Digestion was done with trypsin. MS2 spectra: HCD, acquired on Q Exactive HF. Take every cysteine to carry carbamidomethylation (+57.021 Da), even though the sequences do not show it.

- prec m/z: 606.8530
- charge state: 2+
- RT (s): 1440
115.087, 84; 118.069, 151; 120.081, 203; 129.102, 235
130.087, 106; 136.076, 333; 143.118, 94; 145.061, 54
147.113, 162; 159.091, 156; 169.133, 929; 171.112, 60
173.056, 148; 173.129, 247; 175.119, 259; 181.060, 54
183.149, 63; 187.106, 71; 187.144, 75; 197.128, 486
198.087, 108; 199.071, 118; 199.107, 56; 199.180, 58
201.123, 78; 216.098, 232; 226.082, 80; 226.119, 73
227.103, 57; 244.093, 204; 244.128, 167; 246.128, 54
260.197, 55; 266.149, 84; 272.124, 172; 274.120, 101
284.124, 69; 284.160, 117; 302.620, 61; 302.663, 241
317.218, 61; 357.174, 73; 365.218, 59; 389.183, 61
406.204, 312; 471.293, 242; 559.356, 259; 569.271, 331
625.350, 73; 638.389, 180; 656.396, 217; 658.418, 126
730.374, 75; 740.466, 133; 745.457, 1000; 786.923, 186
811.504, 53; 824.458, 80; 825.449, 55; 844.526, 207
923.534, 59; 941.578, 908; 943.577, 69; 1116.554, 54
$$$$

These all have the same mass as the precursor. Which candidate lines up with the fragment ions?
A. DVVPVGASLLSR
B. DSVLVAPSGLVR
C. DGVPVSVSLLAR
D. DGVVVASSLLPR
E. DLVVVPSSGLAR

C
Looking at matched b and y ions, we get 1 for A, 1 for B, 8 for C, 5 for D and 1 for E.

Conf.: 99%
What each peak is:
- a2, 145.061
- b2, 173.056
- y1, 175.119
- a3, 244.128
- int PVS-H2O, 266.149
- b3, 272.124
- int PVS, 284.160
- y9^2, 471.293
- y5, 559.356
- y7, 745.457
- y8, 844.526
- y9, 941.578